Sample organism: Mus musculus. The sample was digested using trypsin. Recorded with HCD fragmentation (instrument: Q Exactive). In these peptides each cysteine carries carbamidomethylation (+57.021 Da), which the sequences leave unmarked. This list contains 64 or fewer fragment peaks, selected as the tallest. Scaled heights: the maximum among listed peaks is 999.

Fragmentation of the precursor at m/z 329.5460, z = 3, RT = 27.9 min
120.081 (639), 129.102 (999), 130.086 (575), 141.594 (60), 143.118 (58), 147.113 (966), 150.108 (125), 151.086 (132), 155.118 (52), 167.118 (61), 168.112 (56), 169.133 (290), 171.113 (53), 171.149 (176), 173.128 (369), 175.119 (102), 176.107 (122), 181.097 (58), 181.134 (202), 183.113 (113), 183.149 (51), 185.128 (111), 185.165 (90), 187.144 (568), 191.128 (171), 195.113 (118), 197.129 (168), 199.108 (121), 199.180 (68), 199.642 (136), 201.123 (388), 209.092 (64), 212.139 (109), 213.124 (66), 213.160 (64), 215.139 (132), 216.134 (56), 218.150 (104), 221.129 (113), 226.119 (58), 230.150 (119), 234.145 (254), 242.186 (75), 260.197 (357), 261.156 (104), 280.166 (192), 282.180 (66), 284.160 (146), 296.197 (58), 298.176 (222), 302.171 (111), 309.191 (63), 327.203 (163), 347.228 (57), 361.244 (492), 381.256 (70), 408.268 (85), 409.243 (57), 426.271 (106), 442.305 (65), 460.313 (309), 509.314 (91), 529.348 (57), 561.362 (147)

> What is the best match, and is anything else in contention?
KTPVTVTLK (near certain, 99%)

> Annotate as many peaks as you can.
147.113 [y_1+]; 260.197 [y_2+]; 361.244 [y_3+]; 460.313 [y_4+]; 561.362 [y_5+]; 230.150 [b_2+]; 327.203 [b_3+]; 426.271 [b_4+]; 129.102 [y_1-H2O+]; 130.086 [y_1-NH3+]; 242.186 [y_2-H2O+]; 442.305 [y_4-H2O+]; 212.139 [b_2-H2O+]; 213.124 [b_2-NH3+]; 309.191 [b_3-H2O+]; 409.243 [b_4-NH3+]; 509.314 [b_5-H2O+]; 280.166 [int. TPV-H2O]; 284.160 [int. TVT-H2O]; 298.176 [int. TPV]; 302.171 [int. TVT]

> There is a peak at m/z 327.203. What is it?
The signal at m/z 327.203 corresponds to b_3+, namely the first 3 residues (KTP), charge 1+.

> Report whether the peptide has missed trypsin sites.
The number of missed sites is 1: after K1.

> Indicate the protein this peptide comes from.
Hypoxia up-regulated protein 1 (Hyou1, Q9JKR6), residues 67 to 75.

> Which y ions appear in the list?
y1, y2, y3, y4 and y5.